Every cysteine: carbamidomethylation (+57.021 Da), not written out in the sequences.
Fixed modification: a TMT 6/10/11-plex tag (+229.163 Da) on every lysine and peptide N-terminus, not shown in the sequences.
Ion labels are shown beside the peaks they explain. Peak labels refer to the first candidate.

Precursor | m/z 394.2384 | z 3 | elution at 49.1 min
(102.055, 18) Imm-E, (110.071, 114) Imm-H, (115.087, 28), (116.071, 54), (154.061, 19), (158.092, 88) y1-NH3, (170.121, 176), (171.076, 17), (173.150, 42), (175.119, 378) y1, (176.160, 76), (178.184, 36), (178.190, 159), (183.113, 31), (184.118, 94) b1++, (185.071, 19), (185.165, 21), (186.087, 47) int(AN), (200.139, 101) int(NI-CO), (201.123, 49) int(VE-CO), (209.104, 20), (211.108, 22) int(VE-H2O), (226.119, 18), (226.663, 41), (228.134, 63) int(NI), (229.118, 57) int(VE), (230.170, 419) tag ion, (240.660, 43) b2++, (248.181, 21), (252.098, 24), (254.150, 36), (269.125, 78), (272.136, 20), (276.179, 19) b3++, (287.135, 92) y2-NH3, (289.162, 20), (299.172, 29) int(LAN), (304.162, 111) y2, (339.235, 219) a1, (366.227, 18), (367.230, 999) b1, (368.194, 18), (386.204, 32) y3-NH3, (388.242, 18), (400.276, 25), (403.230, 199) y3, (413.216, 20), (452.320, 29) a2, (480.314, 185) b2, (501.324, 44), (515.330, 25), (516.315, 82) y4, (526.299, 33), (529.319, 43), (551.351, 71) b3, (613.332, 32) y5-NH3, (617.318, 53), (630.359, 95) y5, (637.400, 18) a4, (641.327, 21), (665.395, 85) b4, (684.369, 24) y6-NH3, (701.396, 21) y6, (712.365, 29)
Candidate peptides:
1. HLANIVER | very high, 99%
Modifications: only the fixed ones
Elemental formula: C49[13C]4H90N15[15N]O14
Mass error: +0.6 ppm
Intensity explained: 75%
Bonds covered: 7 of 7
Observed mass: 1179.693 Da
Residues the ladder does not order: none

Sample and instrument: The sample material stems from Homo sapiens. Enzyme: trypsin. Instrument: Q Exactive (fragmentation by HCD).